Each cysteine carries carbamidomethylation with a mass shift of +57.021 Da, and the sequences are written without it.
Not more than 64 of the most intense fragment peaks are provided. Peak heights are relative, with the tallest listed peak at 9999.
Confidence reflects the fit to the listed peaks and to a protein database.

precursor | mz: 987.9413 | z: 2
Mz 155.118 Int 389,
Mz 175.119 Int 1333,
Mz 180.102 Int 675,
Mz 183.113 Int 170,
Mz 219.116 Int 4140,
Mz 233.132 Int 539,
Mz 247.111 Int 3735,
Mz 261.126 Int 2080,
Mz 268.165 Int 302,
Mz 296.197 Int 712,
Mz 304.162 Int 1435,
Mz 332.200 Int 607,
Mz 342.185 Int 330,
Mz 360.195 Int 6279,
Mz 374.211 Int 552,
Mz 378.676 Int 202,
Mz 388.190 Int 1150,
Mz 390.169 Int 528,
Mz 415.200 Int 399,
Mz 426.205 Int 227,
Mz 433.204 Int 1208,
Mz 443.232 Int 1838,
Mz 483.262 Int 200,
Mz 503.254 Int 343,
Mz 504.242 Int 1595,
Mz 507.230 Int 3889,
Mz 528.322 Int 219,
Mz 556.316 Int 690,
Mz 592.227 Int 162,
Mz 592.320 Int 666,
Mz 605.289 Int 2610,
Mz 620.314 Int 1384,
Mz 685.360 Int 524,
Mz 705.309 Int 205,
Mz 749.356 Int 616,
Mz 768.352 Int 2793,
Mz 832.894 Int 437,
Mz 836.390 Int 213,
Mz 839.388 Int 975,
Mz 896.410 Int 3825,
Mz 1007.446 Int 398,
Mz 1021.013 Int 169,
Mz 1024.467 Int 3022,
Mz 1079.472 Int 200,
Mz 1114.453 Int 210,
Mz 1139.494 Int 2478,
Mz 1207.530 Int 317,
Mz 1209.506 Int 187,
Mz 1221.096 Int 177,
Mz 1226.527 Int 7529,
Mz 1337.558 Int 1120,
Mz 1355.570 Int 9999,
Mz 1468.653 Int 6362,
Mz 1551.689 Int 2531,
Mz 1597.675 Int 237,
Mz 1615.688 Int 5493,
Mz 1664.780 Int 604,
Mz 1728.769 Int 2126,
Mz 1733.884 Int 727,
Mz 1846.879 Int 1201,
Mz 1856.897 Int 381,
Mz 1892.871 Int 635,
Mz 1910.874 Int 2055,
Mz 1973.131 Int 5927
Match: M[Oxidation]VIM[Oxidation]IESDQGAYTAEER
Chance of being right: 0.99
PTMs: oxidation on M1 and oxidation on M4
Mass error: -1.5 ppm
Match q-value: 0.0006
Fragment ions:
* 1355.570 = y12+
* 1226.527 = y11+
* 1468.653 = y13+
* 360.195 = b3+
* 1615.688 = y14+
* 219.116 = a2+
* 507.230 = b4+
* 896.410 = y8+
* 247.111 = b2+
* 1024.467 = y9+
* 768.352 = y6+
* 605.289 = y5+
* 1551.689 = y14-CH4SO+
* 1139.494 = y10+
* 1728.769 = y15+
* 261.126 = int IM[Oxidation]
* 443.232 = b4-CH4SO+
* 504.242 = y4+
* 304.162 = y2+
* 620.314 = b5+
* 175.119 = y1+
* 433.204 = y3+
* 1337.558 = y12-H2O+
* 839.388 = y7+
* 296.197 = b3-CH4SO+
* 556.316 = b5-CH4SO+
* 592.320 = a5+
* 749.356 = b6+
* 332.200 = a3+
* 1664.780 = y15-CH4SO+
* 374.211 = int IM[Oxidation]I
* 233.132 = int IM[Oxidation]-CO
* 390.169 = int M[Oxidation]IE
* 685.360 = b6-CH4SO+
* 1007.446 = y9-NH3+
* 503.254 = int IM[Oxidation]IE
* 342.185 = b3-H2O+
* 1207.530 = b11+
* 1597.675 = y14-H2O+
* 836.390 = b7+
* 1079.472 = b9+
* 1209.506 = y11-NH3+
* 183.113 = b2-CH4SO+

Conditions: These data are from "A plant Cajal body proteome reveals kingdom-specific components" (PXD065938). Species of origin: Nicotiana benthamiana. The sample: material: leaf nuclear fractions and isolated Cajal bodies; extract: fluorescence-activated sorted nuclei and particles, crosslink reversed; method: label-free, Orbitrap Exploris 480, top20 HCD; pooled peak list. The protein sample was treated with trypsin for digestion. The peak lists were processed by MaxQuant, which moves fragments of known charge to their 1+ m/z.